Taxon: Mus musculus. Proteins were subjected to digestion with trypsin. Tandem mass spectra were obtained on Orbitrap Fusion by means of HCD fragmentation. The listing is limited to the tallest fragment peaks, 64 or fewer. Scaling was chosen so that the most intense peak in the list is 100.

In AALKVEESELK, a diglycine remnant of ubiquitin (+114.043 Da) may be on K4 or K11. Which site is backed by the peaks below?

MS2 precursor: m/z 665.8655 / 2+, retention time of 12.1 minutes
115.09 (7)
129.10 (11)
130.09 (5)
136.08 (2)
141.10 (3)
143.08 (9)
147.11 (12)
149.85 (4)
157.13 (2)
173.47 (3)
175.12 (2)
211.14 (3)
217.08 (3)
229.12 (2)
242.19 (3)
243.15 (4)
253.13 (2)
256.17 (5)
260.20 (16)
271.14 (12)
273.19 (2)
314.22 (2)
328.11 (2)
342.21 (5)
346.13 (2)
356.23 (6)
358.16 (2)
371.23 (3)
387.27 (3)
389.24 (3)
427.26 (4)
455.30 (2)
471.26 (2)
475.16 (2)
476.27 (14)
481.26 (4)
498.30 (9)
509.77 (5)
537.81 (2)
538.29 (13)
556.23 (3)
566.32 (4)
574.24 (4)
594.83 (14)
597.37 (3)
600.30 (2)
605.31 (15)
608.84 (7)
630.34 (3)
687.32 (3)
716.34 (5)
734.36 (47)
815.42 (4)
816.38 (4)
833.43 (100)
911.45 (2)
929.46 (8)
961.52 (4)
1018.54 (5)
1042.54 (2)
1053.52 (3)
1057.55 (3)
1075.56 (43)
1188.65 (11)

Putting the modification on K4 matches y2 at 260.20, y6 at 734.36 and y7 at 833.43; putting it on K11 does not. Position of the modification: K4. Written out: AALK[GG]VEESELK.

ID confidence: 99%
Annotated peaks: 833.43 y7, 734.36 y6, 1075.56 y8, 260.20 y2, 605.31 y5, 594.83 y9^2+, 476.27 y4, 538.29 y8^2+, 147.11 y1, 1188.65 y9, 129.10 y1-H2O, 143.08 b2, 498.30 b4, 115.09 a2, 356.23 internal-LK[GG], 342.21 internal-K[GG]V, 256.17 b3, 716.34 y6-H2O, 130.09 y1-NH3, 815.42 y7-H2O, 630.34 y10^2+, 242.19 y2-H2O, 1057.55 y8-H2O, 389.24 y3, 371.23 y3-H2O, 597.37 b5, 1053.52 b9-H2O, 217.08 internal-ES, 471.26 internal-K[GG]VE, 475.16 internal-EESE, 455.30 internal-LK[GG]V, 314.22 internal-K[GG]V-CO, 600.30 internal-K[GG]VEE, 346.13 internal-EES, 358.16 internal-VEE, 328.11 internal-EES-H2O, 229.12 internal-VE